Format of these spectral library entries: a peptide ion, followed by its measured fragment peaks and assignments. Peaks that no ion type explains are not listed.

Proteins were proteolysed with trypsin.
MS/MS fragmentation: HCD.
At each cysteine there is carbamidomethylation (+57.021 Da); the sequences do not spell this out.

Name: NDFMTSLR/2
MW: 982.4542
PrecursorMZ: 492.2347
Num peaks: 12
104.053 14 imm M
120.081 100 imm F
158.093 9 y1-NH3+
175.119 42 y1+
202.082 21 a2+
230.078 46 b2+
375.236 24 y3+
377.145 18 b3+
476.282 53 y4+
607.323 78 y5+
754.390 74 y6+
869.422 20 y7+
Probability correct: 99%

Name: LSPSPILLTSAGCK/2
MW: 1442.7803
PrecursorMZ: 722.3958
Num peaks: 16
129.102 28 y1-H2O+
130.086 13 y1-NH3+
147.113 26 y1+
173.129 22 a2+
201.123 22 b2+
324.229 18 int. PIL
522.234 13 y5+
530.296 77 y10++
573.809 12 y11++
622.339 22 y12++
623.278 42 y6+
736.366 50 y7+
849.449 78 y8+
962.533 11 y9+
1059.585 100 y10+
1243.664 25 y12+
Probability correct: 99%

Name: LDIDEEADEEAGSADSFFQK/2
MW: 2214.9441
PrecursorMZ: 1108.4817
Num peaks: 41
120.081 12 imm F
129.102 11 y1-H2O+
130.086 12 y1-NH3+
147.112 20 y1+
201.124 12 a2+
229.118 55 b2+
245.076 38 int. DE
257.160 12 y2-H2O+
258.145 21 y2-NH3+
259.092 9 int. EE
275.171 19 y2+
276.134 7 int. FQ
342.202 9 b3+
344.147 12 int. DID
358.162 24 int. IDE
374.117 36 int. DEE
422.238 48 y3+
445.156 26 int. DEEA
457.228 24 b4+
473.186 32 int. DIDE
487.202 19 int. IDEE
569.309 27 y4+
586.267 15 b5+
656.344 46 y5+
697.304 10 b6-H2O+
715.305 16 b6+
771.363 31 y6+
786.347 16 b7+
842.401 29 y7+
901.378 12 b8+
929.424 22 y8+
986.455 100 y9+
1057.494 59 y10+
1168.515 11 y11-H2O+
1186.531 52 y11+
1297.561 11 y12-H2O+
1298.562 12 y12-NH3+
1315.572 31 y12+
1430.593 52 y13+
1501.630 42 y14+
1630.669 23 y15+
Probability correct: 99%